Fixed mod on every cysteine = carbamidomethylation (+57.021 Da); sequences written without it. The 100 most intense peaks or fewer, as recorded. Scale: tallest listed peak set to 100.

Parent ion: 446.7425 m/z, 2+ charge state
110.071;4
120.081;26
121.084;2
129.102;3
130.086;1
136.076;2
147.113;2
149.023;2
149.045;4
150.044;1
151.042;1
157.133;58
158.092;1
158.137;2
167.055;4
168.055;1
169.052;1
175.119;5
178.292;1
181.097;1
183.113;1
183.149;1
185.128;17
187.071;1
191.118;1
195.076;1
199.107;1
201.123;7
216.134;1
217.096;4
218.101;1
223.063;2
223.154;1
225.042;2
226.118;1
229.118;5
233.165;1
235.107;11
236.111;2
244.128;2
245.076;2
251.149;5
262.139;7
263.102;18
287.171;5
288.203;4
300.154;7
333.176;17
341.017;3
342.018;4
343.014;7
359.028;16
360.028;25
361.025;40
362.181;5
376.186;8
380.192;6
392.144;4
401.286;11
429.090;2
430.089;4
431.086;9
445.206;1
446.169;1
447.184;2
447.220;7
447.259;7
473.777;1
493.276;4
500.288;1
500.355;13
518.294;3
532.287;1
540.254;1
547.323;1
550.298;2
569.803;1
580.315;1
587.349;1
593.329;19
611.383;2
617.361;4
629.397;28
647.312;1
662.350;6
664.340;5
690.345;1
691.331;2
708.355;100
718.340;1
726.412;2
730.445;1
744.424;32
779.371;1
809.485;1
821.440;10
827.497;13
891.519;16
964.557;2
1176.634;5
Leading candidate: ALDFIAS[Formyl]K
How sure: 0.90
Mods: formylation on S7
Calculated mass: 891.4702 Da
Precursor error: +0.3 ppm
Matched intensity: 49%
Backbone bonds with an ion: 6 of 7
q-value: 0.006
Stretches of unproven order: F4-I5
Identified fragments:
- immonium F, 120.081
- immonium F M+1, 121.084
- y1-H2O+, 129.102
- y1-NH3+, 130.086
- y1+, 147.113
- a2+, 157.133
- a2+ M+1, 158.137
- b2+, 185.128
- int AS[Formyl], 187.071
- int LD-CO, 201.123
- int LD, 229.118
- int DF-CO, 235.107
- int DF-CO M+1, 236.111
- y2-H2O+, 244.128
- y2+, 262.139
- int DF, 263.102
- b3+, 300.154
- y3+, 333.176
- int LDF, 376.186
- int DFIA, 447.220
- y5+, 593.329
- y6-H2O+, 690.345
- y6-NH3+, 691.331
- y6+, 708.355
- y7+, 821.440

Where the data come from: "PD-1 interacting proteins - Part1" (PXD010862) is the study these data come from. This sample is of Mus musculus origin. Sample conditions: material: CD4+ effector T cells; extract: Strep-Tactin affinity purification of PD-1 complexes. Protease: trypsin. The mass spectrometer used for acquisition was Orbitrap Fusion Lumos. Fragments with a clear isotope pattern were recalculated as singly charged ions.